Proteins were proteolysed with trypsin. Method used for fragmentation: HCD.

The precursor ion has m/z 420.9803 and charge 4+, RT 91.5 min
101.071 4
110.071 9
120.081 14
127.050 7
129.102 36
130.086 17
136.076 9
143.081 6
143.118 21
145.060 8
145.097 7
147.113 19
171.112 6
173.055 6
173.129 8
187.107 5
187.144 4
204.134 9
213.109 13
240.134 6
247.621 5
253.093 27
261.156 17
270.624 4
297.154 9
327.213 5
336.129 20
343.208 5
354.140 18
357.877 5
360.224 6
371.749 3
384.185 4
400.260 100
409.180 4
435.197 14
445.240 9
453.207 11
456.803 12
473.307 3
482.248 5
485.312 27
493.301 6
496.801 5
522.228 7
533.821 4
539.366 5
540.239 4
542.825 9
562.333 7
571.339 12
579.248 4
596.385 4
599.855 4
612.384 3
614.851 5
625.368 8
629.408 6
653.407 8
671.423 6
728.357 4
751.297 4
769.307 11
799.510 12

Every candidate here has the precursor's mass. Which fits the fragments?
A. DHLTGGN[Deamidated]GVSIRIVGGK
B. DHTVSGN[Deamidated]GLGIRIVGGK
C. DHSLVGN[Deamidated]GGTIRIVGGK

Candidate B, DHTVSGN[Deamidated]GLGIRIVGGK.

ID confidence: 99%
Fragment ions: 110.071 -> H immonium | 127.050 -> b2^2+ | 129.102 -> y1-H2O | 130.086 -> y1-NH3 | 143.118 -> internal GL-CO | 145.060 -> internal SG | 147.113 -> y1 | 171.112 -> internal GL | 173.055 -> internal GN[Deamidated] | 187.107 -> y2-NH3 | 204.134 -> y2 | 253.093 -> b2 | 261.156 -> y3 | 270.624 -> b5^2+ | 327.213 -> internal GIR | 336.129 -> b3-H2O | 354.140 -> b3 | 360.224 -> y4 | 371.749 -> y7^2+ | 400.260 -> y8^2+ | 435.197 -> b4-H2O | 453.207 -> b4 | 456.803 -> y9^2+ | 473.307 -> y5 | 485.312 -> y10^2+ | 522.228 -> b5-H2O | 540.239 -> b5 | 542.825 -> y11^2+ | 571.339 -> y12^2+ | 579.248 -> b6-H2O | 612.384 -> y6-NH3 | 614.851 -> y13^2+ | 629.408 -> y6 | 751.297 -> b8-H2O | 769.307 -> b8 | 799.510 -> y8